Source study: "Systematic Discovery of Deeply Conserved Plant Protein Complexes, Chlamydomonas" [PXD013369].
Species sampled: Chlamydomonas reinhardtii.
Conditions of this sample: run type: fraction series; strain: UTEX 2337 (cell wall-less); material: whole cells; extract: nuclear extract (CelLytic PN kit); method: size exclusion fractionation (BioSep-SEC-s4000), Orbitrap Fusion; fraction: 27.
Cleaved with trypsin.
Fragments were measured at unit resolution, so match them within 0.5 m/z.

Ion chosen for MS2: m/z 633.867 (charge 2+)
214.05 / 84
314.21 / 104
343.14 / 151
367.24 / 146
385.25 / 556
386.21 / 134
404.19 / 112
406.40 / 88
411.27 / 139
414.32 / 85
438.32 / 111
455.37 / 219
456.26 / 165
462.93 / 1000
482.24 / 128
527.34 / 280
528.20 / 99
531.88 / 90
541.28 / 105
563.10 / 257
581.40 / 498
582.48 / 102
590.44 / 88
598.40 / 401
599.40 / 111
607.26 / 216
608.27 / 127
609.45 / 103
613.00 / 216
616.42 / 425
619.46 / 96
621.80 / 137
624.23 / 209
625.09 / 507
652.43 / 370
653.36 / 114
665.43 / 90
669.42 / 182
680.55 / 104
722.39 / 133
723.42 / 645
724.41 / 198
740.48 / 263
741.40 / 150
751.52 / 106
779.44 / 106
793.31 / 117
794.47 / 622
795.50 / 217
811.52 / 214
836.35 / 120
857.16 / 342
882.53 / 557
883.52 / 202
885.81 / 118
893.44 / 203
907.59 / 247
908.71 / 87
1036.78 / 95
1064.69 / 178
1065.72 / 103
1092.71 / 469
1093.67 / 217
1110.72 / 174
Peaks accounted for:
y3: 385.25
y4: 541.28
y5: 598.40
y7: 740.48
y8: 811.52
y8 2+: 406.40
y9 2+: 462.93
y11 2+: 563.10
b3: 214.05
b4: 343.14
b5: 456.26
b6: 527.34
b10: 882.53
b12: 1092.71
y3-H2O: 367.24
y5-NH3: 581.40
y6-NH3: 652.43
y7-NH3: 723.42
y8-NH3: 794.47
y9-NH3: 907.59
b5-H2O: 438.32
a12: 1064.69
y6 or b8: 669.42
precursor-H2O 2+: 625.09
y3 13C: 386.21
b6 13C: 528.20
y5-NH3 13C: 582.48
y5 13C: 599.40
y6-NH3 13C: 653.36
y7-NH3 13C: 724.41
y7 13C: 741.40
y8-NH3 13C: 795.50
b10 13C: 883.52
y9-NH3 13C: 908.71
b12 13C: 1093.67
Peptide call: AAAELAAAGRPLR
Estimated probability: 0.99
Monoisotopic mass: 1265.7204 Da
Explained intensity: 69%
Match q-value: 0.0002
From protein: ubiquitinyl hydrolase 1 (CHLRE_07g336200v5, A0A2K3DKA3)
Order taken from the database: P11-L12